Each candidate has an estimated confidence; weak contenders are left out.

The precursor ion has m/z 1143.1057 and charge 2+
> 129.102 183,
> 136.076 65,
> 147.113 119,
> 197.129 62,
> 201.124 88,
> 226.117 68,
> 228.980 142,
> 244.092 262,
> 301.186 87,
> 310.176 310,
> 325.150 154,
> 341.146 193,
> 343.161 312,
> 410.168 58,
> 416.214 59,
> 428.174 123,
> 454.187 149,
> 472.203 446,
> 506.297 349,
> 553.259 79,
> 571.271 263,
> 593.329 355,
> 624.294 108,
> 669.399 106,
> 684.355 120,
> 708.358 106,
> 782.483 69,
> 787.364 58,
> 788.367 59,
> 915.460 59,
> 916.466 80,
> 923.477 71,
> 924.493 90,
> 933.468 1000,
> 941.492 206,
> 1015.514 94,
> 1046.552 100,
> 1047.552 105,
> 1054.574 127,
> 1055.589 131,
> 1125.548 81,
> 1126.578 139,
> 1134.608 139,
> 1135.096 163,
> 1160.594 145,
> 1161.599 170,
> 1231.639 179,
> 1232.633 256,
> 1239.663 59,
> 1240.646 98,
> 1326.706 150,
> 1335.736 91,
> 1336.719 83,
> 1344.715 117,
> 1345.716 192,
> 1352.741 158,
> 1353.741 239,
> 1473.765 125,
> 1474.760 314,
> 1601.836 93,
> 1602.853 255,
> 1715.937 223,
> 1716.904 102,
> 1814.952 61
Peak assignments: y1 +K = 147.113, y2 +Y = 310.176, y4 +PV = 506.297, y5 +S = 593.329, y6 +D = 708.358, y8 +PQ = 933.468, y9 +I = 1046.552, y10 +N = 1160.594, y11 +A = 1231.639, y12 +L = 1344.715, y13 +E = 1473.765, b3 +EVN = 343.161, b4 +E = 472.203, b5 +V = 571.271, b6 +L = 684.355, b8 +KE = 941.492, b9 +L = 1054.574, b11 +AN = 1239.663, b12 +I = 1352.741, y1-H2O = 129.102, y8-H2O = 915.460, y12-H2O = 1326.706, b3-H2O = 325.150, b5-H2O = 553.259, b8-H2O = 923.477, a2 = 201.124, int(PV) = 197.129, int(PQ) = 226.117, int(NE) = 244.092, int(PQD) = 341.146, int(PQDS) = 428.174, imm. Y = 136.076, y9 isotope = 1047.552, y10 isotope = 1161.599, y11 isotope = 1232.633, y12 isotope = 1345.716, b12 isotope = 1353.741
Best hit: EVNEVLKELANIPQDSPVYK
Match confidence: almost certain
Modified residues: none
Elemental formula: C102H165N25O34
Precursor error: +0.8 ppm
Matched intensity: 69%
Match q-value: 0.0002
Order taken from the database: E1-N3, P13-Q14, P17-V18

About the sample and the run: Conditions of this sample: organism: Metallosphaera javensis and Candidatus Micrarchaeota ARM-1; material: whole cells; treatment: co-culture with symbiont ARM-1. The sample was digested using trypsin. Instrument: Orbitrap Exploris 480, HCD.